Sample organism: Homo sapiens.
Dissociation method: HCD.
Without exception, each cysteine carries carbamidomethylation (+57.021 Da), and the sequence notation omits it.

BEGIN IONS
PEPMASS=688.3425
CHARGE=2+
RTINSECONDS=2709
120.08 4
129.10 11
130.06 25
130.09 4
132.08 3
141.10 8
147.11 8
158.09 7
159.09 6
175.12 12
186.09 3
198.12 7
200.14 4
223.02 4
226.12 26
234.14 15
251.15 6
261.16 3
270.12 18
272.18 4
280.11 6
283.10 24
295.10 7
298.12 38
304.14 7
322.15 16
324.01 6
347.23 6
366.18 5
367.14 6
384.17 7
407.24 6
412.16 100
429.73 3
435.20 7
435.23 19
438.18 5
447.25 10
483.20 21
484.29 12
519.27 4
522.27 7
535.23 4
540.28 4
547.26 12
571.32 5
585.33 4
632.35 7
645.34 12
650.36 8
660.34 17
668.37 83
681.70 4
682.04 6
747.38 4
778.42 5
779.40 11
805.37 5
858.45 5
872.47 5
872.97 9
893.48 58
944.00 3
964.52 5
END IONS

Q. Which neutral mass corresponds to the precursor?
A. 1374.670 Da, obtained as 2 × (m/z − 1.00728).

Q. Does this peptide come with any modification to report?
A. Yes (cyclisation to pyroglutamate on the N-terminus).

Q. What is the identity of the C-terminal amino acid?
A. Lysine [K].

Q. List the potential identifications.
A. [Gln->pyro-Glu]-QWNAPQPSHISK - confident, 99%

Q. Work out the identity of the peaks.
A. 412.16 [b3], 668.37 [y6], 893.48 [y8], 298.12 [b2], 226.12 [internal PQ], 483.20 [b4], 435.23 [internal PSHI], 270.12 [a2], 660.34 [internal PQPSHI], 322.15 [internal PSH], 234.14 [y2], 547.26 [internal PQPSH], 484.29 [y4], 129.10 [y1-H2O], 779.40 [y7-NH3], 447.25 [y8++], 147.11 [y1], 650.36 [y6-H2O], 198.12 [internal PQ-CO], 384.17 [a3], 158.09 [internal NA-CO], 522.27 [internal PSHIS], 304.14 [internal PSH-H2O], 347.23 [y3], 159.09 [Imm-W], 280.11 [b2-H2O], 251.15 [internal HI], 964.52 [y9], 571.32 [y5], 778.42 [y7-H2O], 805.37 [b7], 130.09 [y1-NH3], 186.09 [internal NA]

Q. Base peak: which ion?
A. Identity of m/z 412.16: b3 - the first 3 residues (QWN), charge 1+.

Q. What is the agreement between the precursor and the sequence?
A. A theoretical m/z of 688.3413 puts the error at +1.7 ppm.

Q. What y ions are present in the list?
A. y1, y2, y3, y4, y5, y6, y8 and y9.

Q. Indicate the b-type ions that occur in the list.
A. b2, b3, b4 and b7.